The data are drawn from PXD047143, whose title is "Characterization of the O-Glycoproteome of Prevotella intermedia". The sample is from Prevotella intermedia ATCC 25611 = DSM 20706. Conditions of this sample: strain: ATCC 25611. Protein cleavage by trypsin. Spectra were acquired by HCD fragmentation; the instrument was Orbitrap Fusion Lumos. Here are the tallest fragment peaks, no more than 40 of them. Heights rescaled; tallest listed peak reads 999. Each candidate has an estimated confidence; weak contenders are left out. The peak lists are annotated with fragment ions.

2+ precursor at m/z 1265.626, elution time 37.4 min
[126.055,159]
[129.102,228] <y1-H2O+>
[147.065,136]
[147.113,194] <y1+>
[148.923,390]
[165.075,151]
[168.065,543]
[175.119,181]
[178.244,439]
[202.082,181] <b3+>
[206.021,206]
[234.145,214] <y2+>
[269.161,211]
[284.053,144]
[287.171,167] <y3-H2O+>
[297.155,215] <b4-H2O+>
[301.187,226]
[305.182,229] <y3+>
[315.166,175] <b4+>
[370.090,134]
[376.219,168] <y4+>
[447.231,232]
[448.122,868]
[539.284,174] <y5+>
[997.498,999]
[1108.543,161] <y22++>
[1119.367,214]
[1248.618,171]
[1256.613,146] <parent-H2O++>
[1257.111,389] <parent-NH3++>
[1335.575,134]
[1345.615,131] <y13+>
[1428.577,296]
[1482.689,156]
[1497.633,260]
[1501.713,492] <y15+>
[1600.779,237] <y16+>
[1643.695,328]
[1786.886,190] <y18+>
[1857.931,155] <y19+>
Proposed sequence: GGSIINMASVVGVH[Carbamidomethyl]GNAGQANYAASK
Confidence: very low
Observed mass: 2529.237 Da